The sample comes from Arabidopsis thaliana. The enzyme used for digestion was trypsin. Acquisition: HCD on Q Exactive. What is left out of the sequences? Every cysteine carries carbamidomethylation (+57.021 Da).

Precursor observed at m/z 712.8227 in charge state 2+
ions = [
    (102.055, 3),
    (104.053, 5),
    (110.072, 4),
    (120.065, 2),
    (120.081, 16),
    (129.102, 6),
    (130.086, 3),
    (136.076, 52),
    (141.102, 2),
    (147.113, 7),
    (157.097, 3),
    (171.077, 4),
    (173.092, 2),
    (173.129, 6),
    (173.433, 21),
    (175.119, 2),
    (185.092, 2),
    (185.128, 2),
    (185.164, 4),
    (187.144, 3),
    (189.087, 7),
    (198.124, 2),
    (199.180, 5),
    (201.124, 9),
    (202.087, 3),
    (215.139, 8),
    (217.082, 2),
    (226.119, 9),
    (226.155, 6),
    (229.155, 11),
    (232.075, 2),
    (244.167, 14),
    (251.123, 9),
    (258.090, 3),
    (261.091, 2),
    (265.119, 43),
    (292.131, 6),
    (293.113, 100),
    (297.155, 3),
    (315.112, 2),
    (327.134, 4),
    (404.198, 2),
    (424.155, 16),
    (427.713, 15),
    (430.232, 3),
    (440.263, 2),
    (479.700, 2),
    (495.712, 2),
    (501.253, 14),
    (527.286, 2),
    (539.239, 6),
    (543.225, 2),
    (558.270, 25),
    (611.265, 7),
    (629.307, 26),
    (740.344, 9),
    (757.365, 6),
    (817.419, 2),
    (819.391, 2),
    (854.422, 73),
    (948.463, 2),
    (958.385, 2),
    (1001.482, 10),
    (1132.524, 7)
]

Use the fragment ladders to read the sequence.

With m/z 712.8227 and charge 2+, the precursor has a neutral mass of 1423.631 Da.

y ladder, starting at 19.018 for water plus a proton, read from the C-terminus:
y1 147.113: +128.095 = K
y2 244.167: +97.054 = P
y3 404.198: +160.031 = C(+57.02)
y4 501.253: +97.055 = P
y5 558.270: +57.017 = G
y6 629.307: +71.037 = A
y7 757.365: +128.058 = Q
y8 854.422: +97.057 = P
y9 1001.482: +147.060 = F
y10 1132.524: +131.042 = M
How far from the last y ion to MH+? 292.11 = a gap that may be E + Y (this step gives no order)

b ladder, starting at 1.007 for a proton, read from the N-terminus:
b2 293.113: +292.106 = a gap that may be E + Y (this step gives no order)
b3 424.155: +131.042 = M

So far the sequence reads {292.106}MFPQAGPCPK, with masses in place of the unread parts.

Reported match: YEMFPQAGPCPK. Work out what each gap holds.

Gap 292.106 -> YE (292.106)
Total: 1423.626 Da calculated, 1423.631 Da from the precursor.

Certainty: almost certain
Fragment ions: 293.113 -> b2 | 854.422 -> y8 | 136.076 -> imm Y | 265.119 -> a2 | 629.307 -> y6 | 558.270 -> y5 | 424.155 -> b3 | 120.081 -> imm F | 427.713 -> y8^2 | 244.167 -> y2 | 501.253 -> y4 | 1001.482 -> y9 | 740.344 -> y7-17 | 226.119 -> int(PQ) | 1132.524 -> y10 | 147.113 -> y1 | 129.102 -> y1-18 | 757.365 -> y7 | 226.155 -> y2-18 | 104.053 -> imm M | 130.086 -> y1-17 | 297.155 -> int(PQA) | 102.055 -> imm E | 258.090 -> int(PC) | 315.112 -> int(GPC) | 198.124 -> int(PQ-28) | 404.198 -> y3 | 261.091 -> int(EM)